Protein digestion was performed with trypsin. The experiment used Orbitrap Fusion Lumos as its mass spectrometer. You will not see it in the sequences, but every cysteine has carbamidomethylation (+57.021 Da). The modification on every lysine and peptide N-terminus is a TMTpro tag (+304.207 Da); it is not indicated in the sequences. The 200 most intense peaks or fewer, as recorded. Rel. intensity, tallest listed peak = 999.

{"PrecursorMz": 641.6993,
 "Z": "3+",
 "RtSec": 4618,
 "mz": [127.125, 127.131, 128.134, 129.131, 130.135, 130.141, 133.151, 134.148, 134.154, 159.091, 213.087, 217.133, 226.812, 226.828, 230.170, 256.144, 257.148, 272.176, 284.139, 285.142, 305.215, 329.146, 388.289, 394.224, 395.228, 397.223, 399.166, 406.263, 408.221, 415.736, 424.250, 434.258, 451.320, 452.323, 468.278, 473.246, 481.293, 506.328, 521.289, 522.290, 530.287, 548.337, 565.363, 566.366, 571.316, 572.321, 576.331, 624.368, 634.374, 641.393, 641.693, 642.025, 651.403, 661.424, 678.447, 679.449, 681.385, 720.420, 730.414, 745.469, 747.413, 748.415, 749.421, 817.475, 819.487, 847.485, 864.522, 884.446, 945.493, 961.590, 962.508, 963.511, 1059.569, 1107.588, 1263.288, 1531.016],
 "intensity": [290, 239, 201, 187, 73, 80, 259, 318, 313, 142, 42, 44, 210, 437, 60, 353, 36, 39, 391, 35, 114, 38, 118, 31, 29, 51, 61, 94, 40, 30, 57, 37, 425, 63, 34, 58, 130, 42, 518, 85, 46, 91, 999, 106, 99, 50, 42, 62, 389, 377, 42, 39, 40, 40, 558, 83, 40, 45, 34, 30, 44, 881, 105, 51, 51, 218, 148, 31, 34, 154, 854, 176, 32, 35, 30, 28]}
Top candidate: TDLNVDPWINK
Estimated confidence: 0.99
Molecular formula: C75[13C]14H141N17[15N]4O25
Monoisotopic mass: 1922.0759 Da
Matched intensity: 79%
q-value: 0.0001
Neutral mass: 1922.076 Da
Peak assignments: 127.125 reporter ion, 127.131 reporter ion, 128.134 reporter ion, 129.131 reporter ion, 130.135 reporter ion, 130.141 reporter ion, 133.151 reporter ion, 134.148 reporter ion, 134.154 reporter ion, 159.091 imm W, 213.087 DP internal, 256.144 PW-28 internal, 257.148 PW-28 internal+i, 284.139 PW internal, 285.142 PW internal+i, 305.215 cleaved tag, 329.146 NVD internal, 397.223 PWI internal, 399.166 DPW internal, 406.263 b(1), 424.250 y(4)-17^2, 451.320 y(1), 452.323 y(1)+i, 481.293 y(5)^2, 521.289 b(2), 522.290 b(2)+i, 548.337 y(2)-17, 565.363 y(2), 566.366 y(2)+i, 634.374 b(3), 661.424 y(3)-17, 678.447 y(3), 679.449 y(3)+i, 720.420 a(4), 748.415 b(4), 749.421 b(4)+i, 819.487 a(5), 847.485 b(5), 864.522 y(4), 945.493 b(6)-17, 962.508 b(6), 963.511 b(6)+i, 1059.569 b(7)